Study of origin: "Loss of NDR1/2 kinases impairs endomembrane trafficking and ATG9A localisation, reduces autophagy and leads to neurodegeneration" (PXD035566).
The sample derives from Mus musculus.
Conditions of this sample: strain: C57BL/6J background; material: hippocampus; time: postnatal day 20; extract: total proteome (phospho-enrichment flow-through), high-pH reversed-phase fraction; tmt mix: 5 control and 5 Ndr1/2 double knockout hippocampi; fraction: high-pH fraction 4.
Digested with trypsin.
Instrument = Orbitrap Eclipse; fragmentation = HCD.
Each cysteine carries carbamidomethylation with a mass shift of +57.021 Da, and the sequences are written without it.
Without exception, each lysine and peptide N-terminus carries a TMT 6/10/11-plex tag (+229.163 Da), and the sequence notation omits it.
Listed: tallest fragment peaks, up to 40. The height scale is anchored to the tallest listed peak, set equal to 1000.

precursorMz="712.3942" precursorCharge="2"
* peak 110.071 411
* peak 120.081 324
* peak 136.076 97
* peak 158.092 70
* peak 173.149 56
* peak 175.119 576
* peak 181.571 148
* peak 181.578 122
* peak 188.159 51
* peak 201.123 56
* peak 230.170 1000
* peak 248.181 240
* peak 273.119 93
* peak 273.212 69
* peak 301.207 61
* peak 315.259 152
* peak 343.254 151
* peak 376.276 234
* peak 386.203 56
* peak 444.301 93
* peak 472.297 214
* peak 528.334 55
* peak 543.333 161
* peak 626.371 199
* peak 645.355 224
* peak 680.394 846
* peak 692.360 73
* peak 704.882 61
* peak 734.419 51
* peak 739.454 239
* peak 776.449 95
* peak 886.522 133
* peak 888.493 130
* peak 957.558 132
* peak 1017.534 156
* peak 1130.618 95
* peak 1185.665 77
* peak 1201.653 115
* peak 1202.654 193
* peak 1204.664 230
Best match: LEAM[Oxidation]LFALDR
P(correct): 99%
Not ruled out: none
Formula: C61[13C]4H107N14[15N]O18S
Error: -0.4 ppm
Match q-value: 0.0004
Measured neutral mass: 1422.774 Da
Interpreted peaks:
* peak 110.071 411 [unassigned]
* peak 120.081 324 [imm. F]
* peak 136.076 97 [unassigned]
* peak 158.092 70 [y(1)-NH3]
* peak 173.149 56 [unassigned]
* peak 175.119 576 [y(1)]
* peak 181.571 148 [unassigned]
* peak 181.578 122 [unassigned]
* peak 188.159 51 [unassigned]
* peak 201.123 56 [unassigned]
* peak 230.170 1000 [whole tag]
* peak 248.181 240 [unassigned]
* peak 273.119 93 [y(2)-NH3]
* peak 273.212 69 [unassigned]
* peak 301.207 61 [unassigned]
* peak 315.259 152 [a(1)]
* peak 343.254 151 [b(1)]
* peak 376.276 234 [unassigned]
* peak 386.203 56 [y(3)-NH3]
* peak 444.301 93 [a(2)]
* peak 472.297 214 [b(2)]
* peak 528.334 55 [unassigned]
* peak 543.333 161 [b(3)]
* peak 626.371 199 [b(4)-CH4SO]
* peak 645.355 224 [unassigned]
* peak 680.394 846 [p-CH4SO^2]
* peak 692.360 73 [unassigned]
* peak 704.882 61 [unassigned]
* peak 734.419 51 [y(6)]
* peak 739.454 239 [b(5)-CH4SO]
* peak 776.449 95 [unassigned]
* peak 886.522 133 [b(6)-CH4SO]
* peak 888.493 130 [y(8)-CH4SO]
* peak 957.558 132 [b(7)-CH4SO]
* peak 1017.534 156 [y(9)-CH4SO]
* peak 1130.618 95 [unassigned]
* peak 1185.665 77 [b(9)-CH4SO]
* peak 1201.653 115 [unassigned]
* peak 1202.654 193 [unassigned]
* peak 1204.664 230 [unassigned]